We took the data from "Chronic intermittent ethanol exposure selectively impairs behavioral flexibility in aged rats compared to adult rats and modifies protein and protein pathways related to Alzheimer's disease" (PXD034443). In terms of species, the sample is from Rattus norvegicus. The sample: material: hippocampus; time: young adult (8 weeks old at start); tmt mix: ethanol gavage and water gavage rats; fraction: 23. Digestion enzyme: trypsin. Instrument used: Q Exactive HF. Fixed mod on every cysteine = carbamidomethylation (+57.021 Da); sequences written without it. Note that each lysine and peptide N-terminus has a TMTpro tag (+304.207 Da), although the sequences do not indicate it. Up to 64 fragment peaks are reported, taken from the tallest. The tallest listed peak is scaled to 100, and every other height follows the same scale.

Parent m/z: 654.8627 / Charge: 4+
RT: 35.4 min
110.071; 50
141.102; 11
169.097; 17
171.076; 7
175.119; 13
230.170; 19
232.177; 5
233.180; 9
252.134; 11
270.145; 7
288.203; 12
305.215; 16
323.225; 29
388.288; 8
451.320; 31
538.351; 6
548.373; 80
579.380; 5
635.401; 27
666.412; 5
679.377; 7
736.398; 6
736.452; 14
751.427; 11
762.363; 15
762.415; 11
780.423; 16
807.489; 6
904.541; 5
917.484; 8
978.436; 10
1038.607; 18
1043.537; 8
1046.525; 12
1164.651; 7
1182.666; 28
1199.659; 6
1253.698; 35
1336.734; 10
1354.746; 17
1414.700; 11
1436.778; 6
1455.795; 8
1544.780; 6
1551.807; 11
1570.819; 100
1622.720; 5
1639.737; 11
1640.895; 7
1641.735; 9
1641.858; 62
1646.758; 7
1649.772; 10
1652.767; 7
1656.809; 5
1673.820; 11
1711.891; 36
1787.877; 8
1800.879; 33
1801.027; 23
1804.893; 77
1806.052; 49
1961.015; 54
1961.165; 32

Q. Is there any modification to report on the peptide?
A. None to report.

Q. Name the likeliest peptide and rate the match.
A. KEGDGSATTDAAPATSPK, almost certain

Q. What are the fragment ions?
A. 451.32 is y1 | 548.37 is y2 | 635.40 is y3 | 736.45 is y4 | 807.49 is y5 | 904.54 is y6 | 1038.61 is b4 | 1182.67 is b6 | 1253.70 is b7 | 1354.75 is b8 | 1455.80 is b9 | 1570.82 is b10 | 1641.86 is b11 | 1164.65 is b6-18 | 1336.73 is b8-18 | 252.13 is int PAT-18 | 270.15 is int PAT | 305.22 is whole tag
Further peaks fit a co-eluting peptide: CLTTHEYDGQK/3 at m/z 654.01, with 579.38 is y2 | 679.38 is b3 | 751.43 is y4 | 780.42 is b4 | 917.48 is b5 | 1043.54 is y6 | 1046.53 is b6